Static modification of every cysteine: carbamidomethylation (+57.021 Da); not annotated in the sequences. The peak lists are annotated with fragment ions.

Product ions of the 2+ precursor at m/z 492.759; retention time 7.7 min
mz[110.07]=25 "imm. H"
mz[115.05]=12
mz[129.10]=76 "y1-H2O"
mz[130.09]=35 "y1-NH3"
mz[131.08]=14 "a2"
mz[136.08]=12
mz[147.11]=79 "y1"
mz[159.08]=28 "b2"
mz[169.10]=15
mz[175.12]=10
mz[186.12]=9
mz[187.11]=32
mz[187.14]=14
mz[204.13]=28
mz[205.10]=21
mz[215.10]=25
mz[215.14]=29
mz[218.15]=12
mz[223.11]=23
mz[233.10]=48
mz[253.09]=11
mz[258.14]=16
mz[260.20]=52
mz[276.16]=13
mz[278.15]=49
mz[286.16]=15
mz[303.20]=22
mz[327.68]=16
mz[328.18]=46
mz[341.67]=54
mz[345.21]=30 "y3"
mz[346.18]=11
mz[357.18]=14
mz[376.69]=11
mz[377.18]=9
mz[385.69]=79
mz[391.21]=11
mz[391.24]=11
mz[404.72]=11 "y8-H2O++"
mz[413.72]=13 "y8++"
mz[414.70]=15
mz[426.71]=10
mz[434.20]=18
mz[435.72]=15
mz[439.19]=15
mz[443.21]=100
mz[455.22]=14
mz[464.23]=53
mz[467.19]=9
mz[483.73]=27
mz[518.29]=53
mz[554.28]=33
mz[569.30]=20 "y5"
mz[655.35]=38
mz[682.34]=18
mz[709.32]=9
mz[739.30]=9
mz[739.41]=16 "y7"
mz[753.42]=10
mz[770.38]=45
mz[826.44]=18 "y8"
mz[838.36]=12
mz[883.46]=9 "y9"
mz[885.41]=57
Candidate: TGSGLSHPTK
Confidence: high, 99%
Elemental formula: C41H69N13O15; Intensity explained: 22%; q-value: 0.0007; Measured neutral mass: 983.503 Da

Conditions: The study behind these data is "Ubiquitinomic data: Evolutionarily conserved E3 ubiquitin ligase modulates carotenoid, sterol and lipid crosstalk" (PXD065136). The sample comes from Phaffia rhodozyma. The sample: strain: CBS 6938; genotype: wild type; material: cells; time: 12 h culture; extract: K-ε-GG ubiquitin remnant peptide enrichment. Peptides were generated by digestion with trypsin. Note that the data were acquired on Q Exactive HF-X with HCD fragmentation.